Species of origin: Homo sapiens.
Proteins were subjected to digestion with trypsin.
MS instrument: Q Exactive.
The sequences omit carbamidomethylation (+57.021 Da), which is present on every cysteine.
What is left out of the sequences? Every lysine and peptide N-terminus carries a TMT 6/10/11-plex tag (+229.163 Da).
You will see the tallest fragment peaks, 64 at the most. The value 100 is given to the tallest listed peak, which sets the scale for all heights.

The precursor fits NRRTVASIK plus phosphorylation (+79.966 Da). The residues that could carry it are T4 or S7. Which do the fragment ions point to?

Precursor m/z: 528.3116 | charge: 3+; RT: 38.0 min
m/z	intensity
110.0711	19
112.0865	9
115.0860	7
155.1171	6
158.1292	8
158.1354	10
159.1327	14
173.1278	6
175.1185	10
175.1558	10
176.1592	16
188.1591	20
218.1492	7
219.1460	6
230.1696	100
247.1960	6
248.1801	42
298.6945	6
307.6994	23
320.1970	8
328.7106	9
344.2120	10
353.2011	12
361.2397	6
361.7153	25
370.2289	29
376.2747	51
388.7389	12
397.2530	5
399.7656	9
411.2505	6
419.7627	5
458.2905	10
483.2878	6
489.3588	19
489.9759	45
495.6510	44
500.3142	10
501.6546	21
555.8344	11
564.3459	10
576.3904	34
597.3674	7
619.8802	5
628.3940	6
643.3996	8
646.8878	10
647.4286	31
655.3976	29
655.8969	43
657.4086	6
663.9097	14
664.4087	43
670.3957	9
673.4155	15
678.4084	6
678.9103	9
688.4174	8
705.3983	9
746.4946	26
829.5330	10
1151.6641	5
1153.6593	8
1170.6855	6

There is a fit between y3 at 576.3904, y4 at 647.4286 and y5 at 746.4946 and T4, and none between y3 at 576.3904, y4 at 647.4286 and y5 at 746.4946 and S7. The modification resides on T4; written in full, NRRT[Phospho]VASIK.

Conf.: secure
Fragment matches:
Imm-R-NH3: 112.0865
tag ion: 230.1696
b3-NH3 2+: 320.1970
b3 2+: 328.7106
b1: 344.2120
b4-H3PO4 2+: 370.2289
y1: 376.2747
b5-H3PO4 2+: 419.7627
b2-NH3: 483.2878
y2: 489.3588
prec-H3PO4 3+: 495.6510
b2: 500.3142
y3: 576.3904
y4: 647.4286
y5: 746.4946
y6-H3PO4: 829.5330